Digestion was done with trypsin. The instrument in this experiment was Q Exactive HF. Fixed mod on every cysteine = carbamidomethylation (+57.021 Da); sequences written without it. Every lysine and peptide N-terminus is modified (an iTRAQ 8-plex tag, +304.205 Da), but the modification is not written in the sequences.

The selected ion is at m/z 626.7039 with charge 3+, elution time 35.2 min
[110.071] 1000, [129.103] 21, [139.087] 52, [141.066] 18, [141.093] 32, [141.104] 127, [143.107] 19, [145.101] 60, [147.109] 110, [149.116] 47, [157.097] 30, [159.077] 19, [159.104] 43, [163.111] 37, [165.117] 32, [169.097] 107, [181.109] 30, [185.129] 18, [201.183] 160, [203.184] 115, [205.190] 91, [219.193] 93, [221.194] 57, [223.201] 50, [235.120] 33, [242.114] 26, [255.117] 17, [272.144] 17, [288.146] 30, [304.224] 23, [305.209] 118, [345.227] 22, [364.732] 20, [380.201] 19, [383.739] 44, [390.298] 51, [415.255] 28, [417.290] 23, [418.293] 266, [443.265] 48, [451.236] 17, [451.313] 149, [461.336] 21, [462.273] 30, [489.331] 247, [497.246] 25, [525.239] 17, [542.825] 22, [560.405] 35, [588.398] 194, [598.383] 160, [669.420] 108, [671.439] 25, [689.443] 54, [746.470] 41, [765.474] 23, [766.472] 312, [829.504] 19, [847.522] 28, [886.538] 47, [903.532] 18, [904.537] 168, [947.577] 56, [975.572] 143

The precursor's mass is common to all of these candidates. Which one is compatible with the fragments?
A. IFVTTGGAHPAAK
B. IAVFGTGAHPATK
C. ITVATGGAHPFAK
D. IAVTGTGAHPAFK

D
Number of matched b and y ions: 3 for A, 4 for B, 10 for C and 14 for D.

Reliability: 99%
Peaks accounted for:
* 110.071 = imm H
* 141.066 = internal TG-H2O
* 159.077 = internal TG
* 169.097 = internal PA
* 235.120 = internal HP
* 305.209 = tag ion
* 383.739 = y(4)^2
* 390.298 = a(1)
* 418.293 = b(1)
* 451.313 = y(1)
* 461.336 = a(2)
* 489.331 = b(2)
* 560.405 = a(3)
* 588.398 = b(3)
* 598.383 = y(2)
* 669.420 = y(3)
* 671.439 = b(4)-H2O
* 689.443 = b(4)
* 746.470 = b(5)
* 766.472 = y(4)
* 829.504 = b(6)-H2O
* 847.522 = b(6)
* 886.538 = b(7)-H2O
* 903.532 = y(5)
* 904.537 = b(7)
* 947.577 = a(8)
* 975.572 = b(8)